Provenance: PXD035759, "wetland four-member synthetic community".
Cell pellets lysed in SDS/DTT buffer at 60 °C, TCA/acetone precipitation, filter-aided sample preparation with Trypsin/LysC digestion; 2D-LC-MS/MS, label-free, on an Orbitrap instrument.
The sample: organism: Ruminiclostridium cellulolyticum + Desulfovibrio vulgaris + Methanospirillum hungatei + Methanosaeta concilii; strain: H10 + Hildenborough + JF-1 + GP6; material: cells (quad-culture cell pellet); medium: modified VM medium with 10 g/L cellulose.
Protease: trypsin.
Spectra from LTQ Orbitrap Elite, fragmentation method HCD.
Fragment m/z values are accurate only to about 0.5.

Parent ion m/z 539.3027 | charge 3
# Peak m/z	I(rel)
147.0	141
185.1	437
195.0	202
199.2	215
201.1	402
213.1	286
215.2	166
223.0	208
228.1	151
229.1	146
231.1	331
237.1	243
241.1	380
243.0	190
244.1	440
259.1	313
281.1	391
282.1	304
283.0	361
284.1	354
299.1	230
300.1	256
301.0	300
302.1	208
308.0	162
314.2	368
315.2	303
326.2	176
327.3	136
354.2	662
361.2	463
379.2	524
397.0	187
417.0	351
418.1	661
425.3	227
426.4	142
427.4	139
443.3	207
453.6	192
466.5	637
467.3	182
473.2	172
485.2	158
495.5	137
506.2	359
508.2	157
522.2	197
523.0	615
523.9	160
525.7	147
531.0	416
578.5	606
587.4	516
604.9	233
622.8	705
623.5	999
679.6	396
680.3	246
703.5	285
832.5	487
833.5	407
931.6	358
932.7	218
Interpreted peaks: {"147.0": "y(1)", "231.1": "a(2)", "244.1": "y(2)", "259.1": "b(2)", "417.0": "y(7)^2", "425.3": "y(4)-H2O or b(4)-H2O", "443.3": "y(4) or b(4)", "453.6": "y(12)^3", "466.5": "y(8)^2", "523.0": "y(9)^2", "531.0": "b(9)^2", "578.5": "b(10)-H2O^2 or y(10)-H2O^2", "587.4": "y(10)^2 or b(10)^2", "622.8": "y(11)^2", "679.6": "y(12)^2", "703.5": "y(6)", "832.5": "y(7)", "931.6": "y(8)", "932.7": "y(8) isotope"}
Peptide: EELAEIVEFLKAPK [99%]
Molecular formula: C75H122N16O23
Calculated monoisotopic mass: 1614.8869 Da
Mass error: -0.4 ppm
Cleavages seen: 9 of 13
Protein's organism: Ruminiclostridium cellulolyticum
Measured neutral mass: 1614.886 Da